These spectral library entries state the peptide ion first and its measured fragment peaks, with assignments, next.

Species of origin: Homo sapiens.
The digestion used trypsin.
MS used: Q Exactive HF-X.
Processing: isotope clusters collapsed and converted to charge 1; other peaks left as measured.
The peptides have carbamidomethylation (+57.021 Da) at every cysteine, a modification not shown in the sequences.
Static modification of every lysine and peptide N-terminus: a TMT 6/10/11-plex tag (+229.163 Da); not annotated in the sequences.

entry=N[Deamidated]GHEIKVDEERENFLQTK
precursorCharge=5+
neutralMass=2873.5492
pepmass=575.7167
101.071;85 = immonium Q
102.055;113 = immonium E
110.072;315 = immonium H
120.081;391 = immonium F
173.150;37
175.119;45
214.116;52
230.171;570 = cleaved tag
247.198;66
248.182;90
257.172;36
273.213;54
345.198;429 = b(1)
376.277;428 = y(1)
386.261;61
402.220;254 = b(2)
477.325;506 = y(2)
499.346;73
511.284;375 = a(3)
513.336;51
539.279;435 = b(3)
587.373;67 = y(3)-H2O
588.356;207 = y(3)-NH3
605.384;215 = y(3)
617.329;107
640.327;79 = a(4)
654.452;70
668.322;335 = b(4)
725.489;54
993.531;71
1138.665;143 = b(6)
1150.651;335
1237.733;46 = b(7)
1352.761;157 = b(8)
1363.741;46
1434.780;63
1461.796;56
1481.804;51 = b(9)
1522.807;72 = y(10)
1590.837;40
1637.843;69 = y(11)
1665.847;70
1708.008;45
1766.949;40 = b(11)
1784.916;109
1852.903;68
1895.990;62 = b(12)
1938.042;37
1965.022;40
1971.981;80
1975.984;38
1982.041;229 = a(13)
1993.016;76 = b(13)-NH3
2010.035;821 = b(13)
2094.165;134 = y(13)
2111.093;60
2129.109;999 = a(14)
2140.090;39 = b(14)-NH3
2157.104;227 = b(14)
2207.247;88 = y(14)
2242.194;116 = a(15)
2270.186;49 = b(15)
2320.284;70
2336.292;66 = y(15)
END
Confidence in the match: 99%